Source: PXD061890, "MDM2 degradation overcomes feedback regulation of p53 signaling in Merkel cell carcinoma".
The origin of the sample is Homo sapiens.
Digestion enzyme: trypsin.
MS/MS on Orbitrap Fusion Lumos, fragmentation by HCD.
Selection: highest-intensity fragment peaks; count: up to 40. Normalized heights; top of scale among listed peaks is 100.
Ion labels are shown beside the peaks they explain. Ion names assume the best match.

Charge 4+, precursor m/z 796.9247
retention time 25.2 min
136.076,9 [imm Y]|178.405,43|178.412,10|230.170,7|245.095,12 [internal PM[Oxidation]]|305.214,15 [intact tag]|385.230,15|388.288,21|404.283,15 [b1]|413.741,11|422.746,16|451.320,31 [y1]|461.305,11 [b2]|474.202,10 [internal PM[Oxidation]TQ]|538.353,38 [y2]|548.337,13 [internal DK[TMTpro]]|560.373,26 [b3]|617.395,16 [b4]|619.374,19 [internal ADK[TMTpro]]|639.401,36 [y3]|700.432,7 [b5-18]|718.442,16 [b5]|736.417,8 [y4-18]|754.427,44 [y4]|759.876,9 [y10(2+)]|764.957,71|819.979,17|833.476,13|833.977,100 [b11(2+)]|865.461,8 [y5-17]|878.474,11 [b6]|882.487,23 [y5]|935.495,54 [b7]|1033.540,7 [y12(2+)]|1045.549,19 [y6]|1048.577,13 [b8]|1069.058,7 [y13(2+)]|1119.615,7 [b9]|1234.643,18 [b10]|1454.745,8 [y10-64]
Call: [TMTpro]-VGVGTC[Carbamidomethyl]GIADK[TMTpro]PM[Oxidation]TQYQDTSK[TMTpro] [confident]
PTMs: a TMTpro tag on the N-terminus, carbamidomethylation on C6, a TMTpro tag on K11, oxidation on M13 and a TMTpro tag on K21
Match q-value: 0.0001
From protein: Survival of motor neuron-related-splicing factor 30 (SMNDC1, O75940)
Protein positions: 209-229
Organism: Homo sapiens
Observed mass: 3183.670 Da